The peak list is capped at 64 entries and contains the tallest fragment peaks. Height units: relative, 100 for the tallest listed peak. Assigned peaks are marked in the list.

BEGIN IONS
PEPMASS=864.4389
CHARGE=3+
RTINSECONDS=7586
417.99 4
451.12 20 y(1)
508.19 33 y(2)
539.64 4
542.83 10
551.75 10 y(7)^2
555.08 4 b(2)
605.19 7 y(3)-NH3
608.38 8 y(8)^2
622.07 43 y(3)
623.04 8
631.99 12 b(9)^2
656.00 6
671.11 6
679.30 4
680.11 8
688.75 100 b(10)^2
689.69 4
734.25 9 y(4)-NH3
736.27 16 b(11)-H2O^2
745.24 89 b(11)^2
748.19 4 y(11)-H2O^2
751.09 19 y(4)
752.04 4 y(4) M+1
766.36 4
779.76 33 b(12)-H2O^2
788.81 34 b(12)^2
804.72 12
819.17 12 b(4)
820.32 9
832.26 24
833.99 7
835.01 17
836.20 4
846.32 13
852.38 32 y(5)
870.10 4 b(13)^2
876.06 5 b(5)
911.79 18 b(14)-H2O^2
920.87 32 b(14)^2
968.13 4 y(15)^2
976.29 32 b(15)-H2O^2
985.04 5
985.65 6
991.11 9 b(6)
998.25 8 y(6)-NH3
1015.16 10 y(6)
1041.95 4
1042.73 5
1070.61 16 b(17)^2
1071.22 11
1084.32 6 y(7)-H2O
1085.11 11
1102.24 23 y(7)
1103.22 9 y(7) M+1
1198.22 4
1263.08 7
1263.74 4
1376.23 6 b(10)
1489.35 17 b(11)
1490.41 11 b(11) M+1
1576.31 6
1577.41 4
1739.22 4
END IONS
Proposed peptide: [TMTpro]-SYTYGDSGQLLSYTENGK[TMTpro] (99%)
Elemental formula: C102[13C]14H177N23[15N]4O39
Theoretical neutral mass: 2590.3048 Da
Error: -3.8 ppm
Backbone bonds with an ion: 14 of 17
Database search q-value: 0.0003
Order not fixed by the main ion series: S1-Y2, S7-Q9

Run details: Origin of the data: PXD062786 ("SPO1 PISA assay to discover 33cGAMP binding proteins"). Sampled organism(s): Bacillus phage SPO1. The study asks which proteins in Bacillus phage SPO1-infected cell lysate bind the bacterial immune signal 3′3′-cGAMP, as part of discovering the anti-CBASS protein Acb4. Lysates were incubated with buffer, 3′3′-cGAMP or 3′3′-cGG, heated across a temperature gradient, and the soluble proteins were compared by TMT-multiplexed proteome integral solubility alteration (PISA) proteomics. Infected lysate plus ligand (200 µM) heated 48–58 °C; soluble fraction reduced, alkylated, precipitated, trypsin/LysC digested, TMTpro 16-plex labelled, pooled, high-pH fractionated (6); Orbitrap Eclipse with FAIMS, 180-min nanoLC, SPS-MS3 quantification. Experimental condition: material: phage-infected cell lysate; extract: soluble protein after heat treatment (PISA); multiplexed conditions: buffer control, 3′3′-cGAMP 200 µM, 3′3′-cGG 200 µM; heat gradient 48–58 °C. Protease for the digest: trypsin. Peptides were fragmented with CID and the spectra were recorded on Orbitrap Eclipse. Low-resolution MS/MS; allow 0.5 m/z on fragment masses.